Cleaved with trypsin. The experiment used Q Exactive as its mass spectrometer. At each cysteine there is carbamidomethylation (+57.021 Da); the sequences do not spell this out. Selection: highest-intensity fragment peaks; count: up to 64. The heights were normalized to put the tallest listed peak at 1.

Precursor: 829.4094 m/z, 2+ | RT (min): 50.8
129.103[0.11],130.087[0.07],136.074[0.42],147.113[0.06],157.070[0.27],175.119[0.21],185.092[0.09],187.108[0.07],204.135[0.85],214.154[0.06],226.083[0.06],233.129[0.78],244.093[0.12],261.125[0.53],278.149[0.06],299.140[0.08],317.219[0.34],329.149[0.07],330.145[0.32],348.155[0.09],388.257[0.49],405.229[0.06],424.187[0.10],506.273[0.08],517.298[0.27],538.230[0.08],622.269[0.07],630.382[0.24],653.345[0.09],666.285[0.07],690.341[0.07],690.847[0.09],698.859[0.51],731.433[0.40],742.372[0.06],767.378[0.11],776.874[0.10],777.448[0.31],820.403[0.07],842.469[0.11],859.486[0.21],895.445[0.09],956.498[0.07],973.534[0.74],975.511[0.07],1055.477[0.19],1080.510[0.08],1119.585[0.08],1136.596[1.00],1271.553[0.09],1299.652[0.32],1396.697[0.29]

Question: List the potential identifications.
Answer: SSSPYYNQTLEALGK
Conf.: near certain

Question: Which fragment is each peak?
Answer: 129.103 -> y1-H2O | 130.087 -> y1-NH3 | 136.074 -> imm Y | 147.113 -> y1 | 185.092 -> internal SP | 187.108 -> y2-NH3 | 204.135 -> y2 | 233.129 -> internal PY-CO | 244.093 -> b3-H2O | 261.125 -> internal PY | 317.219 -> y3 | 330.145 -> internal SPY-H2O | 348.155 -> internal SPY | 388.257 -> y4 | 424.187 -> internal PYY | 517.298 -> y5 | 538.230 -> internal PYYN | 630.382 -> y6 | 666.285 -> internal PYYNQ | 690.341 -> y12-NH3++ | 690.847 -> y12-NH3++ isotope | 698.859 -> y12++ | 731.433 -> y7 | 742.372 -> y13++ | 776.874 -> y14-H2O++ | 820.403 -> precursor-H2O++ | 842.469 -> y8-NH3 | 859.486 -> y8 | 956.498 -> y9-NH3 | 973.534 -> y9 | 1119.585 -> y10-NH3 | 1136.596 -> y10 | 1299.652 -> y11 | 1396.697 -> y12
Likely co-fragmented peptide: SMMQGYTGDSCSECQNFTMVR, charge 3, m/z 830.33; its peaks: 175.119 -> y1 | 405.229 -> y3 | 506.273 -> y4 | 653.345 -> y5 | 895.445 -> y7 | 1055.477 -> y8 | 1271.553 -> y10